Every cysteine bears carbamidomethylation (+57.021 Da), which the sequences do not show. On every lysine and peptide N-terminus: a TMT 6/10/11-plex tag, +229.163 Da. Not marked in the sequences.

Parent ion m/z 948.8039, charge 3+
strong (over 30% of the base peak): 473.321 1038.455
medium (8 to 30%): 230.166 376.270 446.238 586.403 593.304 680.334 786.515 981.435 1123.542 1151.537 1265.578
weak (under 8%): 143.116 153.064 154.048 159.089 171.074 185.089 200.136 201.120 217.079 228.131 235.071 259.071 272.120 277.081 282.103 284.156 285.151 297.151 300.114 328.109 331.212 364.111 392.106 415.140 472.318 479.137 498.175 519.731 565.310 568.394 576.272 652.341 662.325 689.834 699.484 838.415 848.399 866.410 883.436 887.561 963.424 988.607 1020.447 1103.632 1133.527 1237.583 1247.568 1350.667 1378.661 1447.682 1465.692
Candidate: TDFSWDGINLSM(ox)EDTTSILPK 99%
Modifications: oxidation on M12 | Chemical formula: C120[13C]8H200N26[15N]2O42S | Mass error: -14.3 ppm | Explained intensity: 92% | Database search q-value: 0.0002 | Protein match: Protein FAM131B (Fam131b, Q3TY60) | Order not shown by the fragments: M12-E13
Peak identities: 159.089 (W immonium), 200.136 (internal IN-CO), 201.120 (internal LS), 217.079 (internal DT), 228.131 (internal IN), 230.166 (whole tag), 235.071 (internal SM(ox)), 259.071 (internal M(ox)E-H2O), 277.081 (internal M(ox)E), 285.151 (internal GIN), 331.212 (b1), 364.111 (internal SM(ox)E), 376.270 (y1), 392.106 (internal M(ox)ED), 446.238 (b2), 473.321 (y2), 479.137 (internal SM(ox)ED), 565.310 (a3), 568.394 (y3-H2O), 586.403 (y3), 593.304 (b3), 652.341 (a4), 662.325 (b4-H2O), 680.334 (b4), 699.484 (y4), 786.515 (y5), 838.415 (a5), 848.399 (b5-H2O), 866.410 (b5), 887.561 (y6), 963.424 (b6-H2O), 981.435 (b6), 988.607 (y7), 1020.447 (b7-H2O), 1038.455 (b7), 1103.632 (y8), 1123.542 (a8), 1133.527 (b8-H2O), 1151.537 (b8), 1237.583 (a9), 1247.568 (b9-H2O), 1265.578 (b9), 1350.667 (a10), 1378.661 (b10), 1447.682 (b11-H2O), 1465.692 (b11)

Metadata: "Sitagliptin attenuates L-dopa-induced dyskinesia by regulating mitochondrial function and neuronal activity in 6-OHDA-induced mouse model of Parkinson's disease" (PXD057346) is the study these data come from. The material is from Mus musculus. Experimental condition: run type: fraction series; material: striatum; mixed conditions: vehicle + L-dopa and sitagliptin + L-dopa; fraction: fraction 05. The digest was prepared with trypsin. Acquisition details: instrument Orbitrap Exploris 240, fragmentation HCD.